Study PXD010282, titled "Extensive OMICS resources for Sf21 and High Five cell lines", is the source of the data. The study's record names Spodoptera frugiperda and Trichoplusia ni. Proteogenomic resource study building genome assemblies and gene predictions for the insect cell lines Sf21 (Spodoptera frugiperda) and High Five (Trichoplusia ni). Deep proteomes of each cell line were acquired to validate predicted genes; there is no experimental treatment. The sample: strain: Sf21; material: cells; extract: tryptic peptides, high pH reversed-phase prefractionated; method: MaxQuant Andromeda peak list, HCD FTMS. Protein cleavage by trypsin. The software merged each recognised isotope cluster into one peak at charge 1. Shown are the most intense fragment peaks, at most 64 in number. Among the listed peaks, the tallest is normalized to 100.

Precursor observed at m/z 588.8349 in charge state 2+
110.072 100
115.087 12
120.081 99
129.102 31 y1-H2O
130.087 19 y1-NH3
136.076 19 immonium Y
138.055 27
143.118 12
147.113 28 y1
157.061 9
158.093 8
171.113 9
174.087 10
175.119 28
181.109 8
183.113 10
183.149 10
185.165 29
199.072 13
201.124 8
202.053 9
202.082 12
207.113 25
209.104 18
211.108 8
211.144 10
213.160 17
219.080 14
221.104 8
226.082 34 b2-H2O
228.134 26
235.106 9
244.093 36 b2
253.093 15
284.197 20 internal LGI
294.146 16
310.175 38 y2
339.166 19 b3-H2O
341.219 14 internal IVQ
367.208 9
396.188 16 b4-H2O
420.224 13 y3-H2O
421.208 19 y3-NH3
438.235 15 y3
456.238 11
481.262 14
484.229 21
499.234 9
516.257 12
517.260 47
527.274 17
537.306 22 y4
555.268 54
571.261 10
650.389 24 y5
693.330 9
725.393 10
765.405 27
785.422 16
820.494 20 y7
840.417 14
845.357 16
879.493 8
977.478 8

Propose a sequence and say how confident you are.
1) ENLGIIVQYK, 99%

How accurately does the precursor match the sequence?
From the calculated m/z, 588.8348, an error of +0.2 ppm follows.

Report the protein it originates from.
Beta-arrestin-1 isoform X1 (LOC118269428, A0A9R0DWP7, Spodoptera frugiperda), residues 349 to 358; the same sequence is also encoded elsewhere (other genes: 1).

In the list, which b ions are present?
b2.

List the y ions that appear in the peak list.
y1, y2, y3, y4, y5 and y7.